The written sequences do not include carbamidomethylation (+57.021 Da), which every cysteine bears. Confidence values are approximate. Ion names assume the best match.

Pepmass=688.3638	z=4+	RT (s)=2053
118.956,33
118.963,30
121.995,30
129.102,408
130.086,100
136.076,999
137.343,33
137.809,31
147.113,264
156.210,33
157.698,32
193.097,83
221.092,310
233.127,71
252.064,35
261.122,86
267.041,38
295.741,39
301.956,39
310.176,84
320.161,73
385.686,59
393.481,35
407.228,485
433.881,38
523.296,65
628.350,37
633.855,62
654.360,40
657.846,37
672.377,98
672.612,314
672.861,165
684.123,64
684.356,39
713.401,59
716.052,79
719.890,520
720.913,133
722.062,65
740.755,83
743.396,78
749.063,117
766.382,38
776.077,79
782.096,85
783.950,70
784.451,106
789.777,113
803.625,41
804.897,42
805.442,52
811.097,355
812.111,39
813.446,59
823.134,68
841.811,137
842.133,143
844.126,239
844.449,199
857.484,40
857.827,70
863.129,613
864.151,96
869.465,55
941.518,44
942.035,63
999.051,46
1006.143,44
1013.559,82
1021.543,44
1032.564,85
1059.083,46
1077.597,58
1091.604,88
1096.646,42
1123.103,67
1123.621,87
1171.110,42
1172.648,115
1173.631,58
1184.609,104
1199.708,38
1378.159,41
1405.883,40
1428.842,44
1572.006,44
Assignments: y1 at 147.113; y2 at 310.176; y3 at 407.228; y9 at 1077.597; y12²⁺ at 719.890; y16²⁺ at 941.518; y20³⁺ at 811.097; y21³⁺ at 844.126; y22³⁺ at 863.129; b2 at 221.092; b3 at 320.161; b6²⁺ at 385.686; b19³⁺ at 749.063; y1-H2O at 129.102; y1-NH3 at 130.086; b7-CH4SO at 805.442; a2 at 193.097; internal PY-CO at 233.127; internal PY at 261.122; Imm-Y at 136.076
Best candidate: YGVFM[+15.9949]RVSEVKPTYRNSITVPYK (high)
Molecular formula: C126H196N32O35S
Theoretical neutral mass: 2749.4262 Da
From protein: Transcriptional activator protein Pur-alpha (PURA, Q00577)
Position in protein: 240-262
Neutral mass: 2749.426 Da
Residues the ladder does not order: F4-R6, S8-K11, P12-Y14, R15-T19

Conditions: In terms of species, the sample is from Homo sapiens. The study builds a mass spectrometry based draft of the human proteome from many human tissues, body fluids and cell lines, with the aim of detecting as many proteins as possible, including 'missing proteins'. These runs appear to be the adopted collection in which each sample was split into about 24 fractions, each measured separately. The protease here was trypsin. The data were collected using HCD fragmentation.